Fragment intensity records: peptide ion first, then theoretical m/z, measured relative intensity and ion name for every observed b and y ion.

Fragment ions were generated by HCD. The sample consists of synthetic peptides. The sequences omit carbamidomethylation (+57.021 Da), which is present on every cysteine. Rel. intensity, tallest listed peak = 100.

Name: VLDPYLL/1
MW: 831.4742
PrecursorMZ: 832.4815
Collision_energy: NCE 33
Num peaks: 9
213.160 21 b2
245.186 27 y2
328.187 40 b3
408.249 11 y3
425.239 22 b4
505.302 100 y4
588.303 56 b5
620.329 12 y5
701.387 44 b6

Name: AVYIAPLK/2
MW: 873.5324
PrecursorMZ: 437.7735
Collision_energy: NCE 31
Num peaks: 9
147.113 20 y1
171.113 25 b2
260.197 13 y2
334.176 5 b3
357.250 100 y3
428.287 69 y4
541.371 25 y5
704.434 69 y6
803.503 3 y7

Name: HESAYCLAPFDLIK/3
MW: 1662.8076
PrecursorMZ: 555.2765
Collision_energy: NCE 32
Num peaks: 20
147.113 6 y1
260.197 4 y2
267.109 10 b2
294.624 8 b5(2+)
354.141 3 b3
366.718 26 y6(2+)
373.281 7 y3
374.640 15 b6(2+)
402.237 2 y7(2+)
425.178 27 b4
431.182 3 b7(2+)
488.308 8 y4
588.241 47 b5
635.376 9 y5
732.429 100 y6
748.272 56 b6
803.466 27 y7
861.356 18 b7
916.550 8 y8
932.393 5 b8

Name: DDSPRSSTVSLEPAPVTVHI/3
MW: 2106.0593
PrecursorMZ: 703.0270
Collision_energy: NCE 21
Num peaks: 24
132.102 2 y1
231.061 1 b2
269.161 2 y2
318.093 2 b3
333.203 9 y6(2+)
417.248 59 y8(2+)
469.277 4 y4
473.217 3 b9(2+)
481.769 4 y9(2+)
516.733 8 b10(2+)
573.275 15 b11(2+)
581.827 1 y11(2+)
637.797 63 b12(2+)
665.398 19 y6
686.323 4 b13(2+)
721.842 5 b14(2+)
736.435 4 y7
833.488 100 y8
846.359 2 b8
945.427 13 b9
962.531 8 y9
1032.459 12 b10
1145.543 8 b11
1274.586 19 b12

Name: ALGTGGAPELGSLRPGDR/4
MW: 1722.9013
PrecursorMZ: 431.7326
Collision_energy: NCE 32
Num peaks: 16
175.119 30 y1
185.128 5 b2
357.206 3 y6(2+)
399.551 34 y11(3+)
400.219 7 b5
400.722 9 y7(2+)
429.233 100 y8(2+)
444.220 21 y4
457.241 5 b6
485.775 89 y9(2+)
528.278 1 b7
550.296 52 y10(2+)
598.823 61 y11(2+)
634.341 4 y12(2+)
662.852 6 y13(2+)
691.363 6 y14(2+)

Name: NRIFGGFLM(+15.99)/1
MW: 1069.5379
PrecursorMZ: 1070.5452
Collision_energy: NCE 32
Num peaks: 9
166.053 8 y1
271.151 35 b2
279.137 19 y2
384.235 11 b3
531.304 15 b4
588.325 12 b5
687.317 16 y6
792.415 31 b7
905.499 100 b8

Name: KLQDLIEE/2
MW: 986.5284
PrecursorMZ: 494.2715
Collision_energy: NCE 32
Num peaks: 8
148.060 89 y1
242.186 7 b2
277.103 16 y2
370.245 14 b3
485.272 35 b4
598.356 100 b5
711.440 75 b6
840.483 18 b7

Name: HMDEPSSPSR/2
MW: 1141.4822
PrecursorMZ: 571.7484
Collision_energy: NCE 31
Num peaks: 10
175.119 14 y1
269.107 61 b2
359.204 10 y3
384.134 11 b3
513.176 14 b4
533.268 10 y5
630.321 66 y6
759.363 43 y7
874.390 100 y8
1005.431 75 y9

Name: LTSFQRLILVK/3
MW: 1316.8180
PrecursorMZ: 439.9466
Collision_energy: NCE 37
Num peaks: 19
147.113 100 y1
215.139 18 b2
246.181 47 y2
359.265 12 y3
367.203 11 b6(2+)
423.745 2 b7(2+)
435.300 2 y7(2+)
472.349 3 y4
508.834 4 y8(2+)
552.350 12 y9(2+)
585.433 1 y5
602.874 10 y10(2+)
733.399 26 b6
741.535 5 y6
846.483 38 b7
869.593 7 y7
959.567 38 b8
1016.661 5 y8
1103.693 2 y9

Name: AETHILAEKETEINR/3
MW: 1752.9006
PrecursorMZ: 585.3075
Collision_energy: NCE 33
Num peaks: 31
175.119 15 y1
201.087 30 b2
289.162 14 y2
302.135 3 b3
316.672 1 y5(2+)
402.246 28 y3
439.194 32 b4
445.241 19 y7(2+)
509.762 7 y8(2+)
531.289 29 y4
545.280 16 y9(2+)
552.278 31 b5
561.793 8 b10(2+)
601.822 35 y10(2+)
612.317 3 b11(2+)
632.336 100 y5
658.364 28 y11(2+)
665.362 26 b6
726.894 15 y12(2+)
733.380 1 b13(2+)
736.399 18 b7
761.379 73 y6
777.418 22 y13(2+)
841.939 2 y14(2+)
865.441 19 b8
889.474 16 y7
993.536 2 b9
1018.516 8 y8
1089.553 11 y9
1202.638 11 y10
1315.722 3 y11

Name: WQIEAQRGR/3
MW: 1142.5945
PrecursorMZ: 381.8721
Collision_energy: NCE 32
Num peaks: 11
175.119 21 y1
232.140 21 y2
258.654 4 y4(2+)
294.172 55 y5(2+)
315.145 4 b2
358.694 36 y6(2+)
415.236 100 y7(2+)
479.265 70 y8(2+)
516.300 2 y4
587.337 6 y5
716.380 8 y6

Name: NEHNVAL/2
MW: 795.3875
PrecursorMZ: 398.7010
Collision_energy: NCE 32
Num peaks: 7
132.102 64 y1
203.139 19 y2
248.101 7 b4(2+)
381.152 27 b3
495.195 100 b4
594.263 74 b5
665.300 19 b6

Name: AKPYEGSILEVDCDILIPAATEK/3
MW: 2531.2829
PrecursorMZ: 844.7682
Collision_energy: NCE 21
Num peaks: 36
147.113 2 y1
200.139 9 b2
308.669 3 y6(2+)
365.211 1 y7(2+)
377.203 4 y3
448.240 2 y4
478.295 1 y9(2+)
519.277 2 y5
544.785 4 b10(2+)
589.298 2 b5
594.319 3 b11(2+)
615.824 6 y11(2+)
616.330 100 y6
651.832 6 b12(2+)
673.337 1 y12(2+)
722.871 3 y13(2+)
729.414 46 y7
731.848 3 b13(2+)
733.352 2 b7
787.393 2 y14(2+)
789.361 40 b14(2+)
842.498 62 y8
843.935 2 y15(2+)
845.903 22 b15(2+)
902.445 24 b16(2+)
955.582 12 y9
958.987 17 b17(2+)
1070.609 10 y10
1088.562 10 b10
1167.083 3 y21(2+)
1187.631 7 b11
1230.640 5 y11
1302.658 5 b12
1345.667 6 y12
1444.735 2 y13
1577.715 3 b14

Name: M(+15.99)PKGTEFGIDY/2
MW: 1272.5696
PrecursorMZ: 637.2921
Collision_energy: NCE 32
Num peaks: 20
182.081 72 y1
245.095 2 b2
297.108 100 y2
330.655 2 b6(2+)
373.190 7 b3
404.189 3 b7(2+)
410.192 4 y3
430.212 3 b4
432.700 12 b8(2+)
489.242 3 b9(2+)
515.248 2 y9(2+)
531.260 5 b5
546.755 3 b10(2+)
614.282 2 y5
660.302 23 b6
807.371 10 b7
864.392 64 b8
977.476 15 b9
1029.489 3 y9
1092.503 11 b10